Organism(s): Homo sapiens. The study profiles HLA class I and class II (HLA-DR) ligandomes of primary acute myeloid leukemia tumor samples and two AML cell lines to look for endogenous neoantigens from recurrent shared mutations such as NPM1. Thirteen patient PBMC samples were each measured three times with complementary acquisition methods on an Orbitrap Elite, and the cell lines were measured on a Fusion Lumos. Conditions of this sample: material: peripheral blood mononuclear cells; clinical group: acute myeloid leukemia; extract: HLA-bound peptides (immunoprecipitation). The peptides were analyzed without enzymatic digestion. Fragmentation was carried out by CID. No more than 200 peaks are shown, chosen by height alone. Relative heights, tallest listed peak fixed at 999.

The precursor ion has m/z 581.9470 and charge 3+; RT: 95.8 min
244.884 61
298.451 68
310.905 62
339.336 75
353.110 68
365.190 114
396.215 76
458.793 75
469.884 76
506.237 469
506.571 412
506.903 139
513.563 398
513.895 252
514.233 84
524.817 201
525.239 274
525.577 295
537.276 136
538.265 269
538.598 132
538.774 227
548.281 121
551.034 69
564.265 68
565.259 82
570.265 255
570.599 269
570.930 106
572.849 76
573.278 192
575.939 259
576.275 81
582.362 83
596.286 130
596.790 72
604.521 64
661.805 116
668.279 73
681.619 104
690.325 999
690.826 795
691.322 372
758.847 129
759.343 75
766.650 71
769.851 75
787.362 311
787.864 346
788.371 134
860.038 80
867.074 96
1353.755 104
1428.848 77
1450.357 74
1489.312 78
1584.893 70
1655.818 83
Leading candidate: GLGHGMDRVGSEIERM
Confidence: 90%
Other candidates: none
Calculated mass: 1742.8192 Da | Precursor mass error: -0.0 ppm | Intensity explained: 59% | Bond coverage: 7 of 15 | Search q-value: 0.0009 | Source protein: Heterogeneous nuclear ribonucleoprotein M (HNRNPM, P52272) | Order not fixed by the main ion series: G1-L2, R8-E12, I13-M16
Explained peaks: 365.190 b4+, 506.237 y13+++, 506.571 y13+++ isotope, 506.903 y13+++ 2nd isotope, 525.239 y14+++, 525.577 y14+++ isotope, 538.774 y9++, 548.281 y4+, 575.939 precursor-H2O+++, 576.275 precursor-H2O+++ isotope, 596.286 y10++, 596.790 y10++ isotope, 661.805 y11++, 668.279 b7+, 690.325 y12++, 690.826 y12++ isotope, 691.322 y12++ 2nd isotope, 758.847 y13++, 759.343 y13++ isotope, 787.362 y14++, 787.864 y14++ isotope, 788.371 y14++ 2nd isotope